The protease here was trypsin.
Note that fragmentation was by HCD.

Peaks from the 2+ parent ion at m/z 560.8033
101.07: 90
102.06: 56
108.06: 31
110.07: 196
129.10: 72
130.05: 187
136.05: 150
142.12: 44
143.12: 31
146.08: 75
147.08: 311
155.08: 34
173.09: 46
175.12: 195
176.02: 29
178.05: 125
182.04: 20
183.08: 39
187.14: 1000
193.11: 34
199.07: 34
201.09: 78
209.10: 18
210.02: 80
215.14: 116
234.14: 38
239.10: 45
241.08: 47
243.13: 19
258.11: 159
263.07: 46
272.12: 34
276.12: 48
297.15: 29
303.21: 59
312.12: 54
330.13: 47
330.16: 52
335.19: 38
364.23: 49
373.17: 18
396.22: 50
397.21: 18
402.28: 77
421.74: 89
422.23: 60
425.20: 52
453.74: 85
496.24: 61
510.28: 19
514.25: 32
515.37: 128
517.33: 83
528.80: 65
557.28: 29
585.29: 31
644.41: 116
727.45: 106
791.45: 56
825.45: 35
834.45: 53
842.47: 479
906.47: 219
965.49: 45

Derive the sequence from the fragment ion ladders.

Neutral precursor mass: 1119.592 Da, from m/z 560.8033 at charge 2+.

y series, reading in from the C-terminus, initial value water plus a proton (19.018):
y1 175.12: +156.10 = R
y2 303.21: +128.09 = K
y3 402.28: +99.07 = V
y4 515.37: +113.09 = L/I
y5 644.41: +129.04 = E
y6 791.45: +147.04 = M(+15.99)
y7 906.47: +115.02 = D
Whole peptide (MH+) minus the last y ion: 214.13 = possibly L/I + T

b series, reading in from the N-terminus, initial value a proton (1.007):
b2 215.14: +214.13 = possibly L/I + T
b3 330.16: +115.02 = D

From these steps alone: <214.13>DM(ox)ELVKR. Leu and Ile weigh the same, so both are written L.

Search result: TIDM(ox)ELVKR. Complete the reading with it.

TI accounts for the 214.13 gap (calc. 214.132).
Peptide mass: 1119.596 Da (calculated).

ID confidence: 0.99
Labelled peaks: 102.06: Imm-E, 175.12: y1, 187.14: a2, 215.14: b2, 303.21: y2, 330.16: b3, 364.23: y6-CH4SO^2, 396.22: y6^2, 402.28: y3, 421.74: y7-CH4SO^2, 453.74: y7^2, 510.28: y8^2, 515.37: y4, 528.80: parent-CH4SO^2, 644.41: y5, 727.45: y6-CH4SO, 791.45: y6, 842.47: y7-CH4SO, 906.47: y7